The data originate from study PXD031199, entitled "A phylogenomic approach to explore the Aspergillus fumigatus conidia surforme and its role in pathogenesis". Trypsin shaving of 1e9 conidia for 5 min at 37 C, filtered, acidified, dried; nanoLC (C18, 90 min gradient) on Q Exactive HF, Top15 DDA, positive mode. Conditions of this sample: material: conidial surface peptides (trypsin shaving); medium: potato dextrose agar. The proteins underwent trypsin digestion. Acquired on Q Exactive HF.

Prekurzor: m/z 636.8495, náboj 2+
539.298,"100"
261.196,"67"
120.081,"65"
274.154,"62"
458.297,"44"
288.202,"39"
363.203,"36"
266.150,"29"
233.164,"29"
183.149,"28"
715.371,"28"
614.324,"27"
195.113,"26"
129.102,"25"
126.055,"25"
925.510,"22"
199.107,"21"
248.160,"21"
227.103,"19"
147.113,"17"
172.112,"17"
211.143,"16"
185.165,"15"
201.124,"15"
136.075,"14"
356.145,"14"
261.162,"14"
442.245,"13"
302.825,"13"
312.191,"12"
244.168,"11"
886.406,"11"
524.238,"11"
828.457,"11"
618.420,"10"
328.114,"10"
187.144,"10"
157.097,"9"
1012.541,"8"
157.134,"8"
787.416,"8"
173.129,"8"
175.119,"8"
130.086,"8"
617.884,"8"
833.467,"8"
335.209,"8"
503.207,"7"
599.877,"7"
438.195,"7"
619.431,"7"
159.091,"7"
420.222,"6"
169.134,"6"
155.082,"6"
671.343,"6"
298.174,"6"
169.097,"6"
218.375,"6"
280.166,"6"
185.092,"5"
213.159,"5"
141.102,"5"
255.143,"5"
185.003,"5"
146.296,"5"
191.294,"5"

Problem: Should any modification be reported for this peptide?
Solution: None.

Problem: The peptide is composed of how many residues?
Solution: It contains 11 residues.

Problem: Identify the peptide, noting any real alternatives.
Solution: FLSPITPNDLR, 99%

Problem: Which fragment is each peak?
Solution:
175.119	y1 +R
288.202	y2 +L
614.324	y5 +PND
715.371	y6 +T
828.457	y7 +I
925.510	y8 +P
1012.541	y9 +S
261.162	b2 +FL
233.164	a2
280.166	internal-LSP-H2O
298.174	internal-LSP
312.191	internal-PIT
120.081	immonium F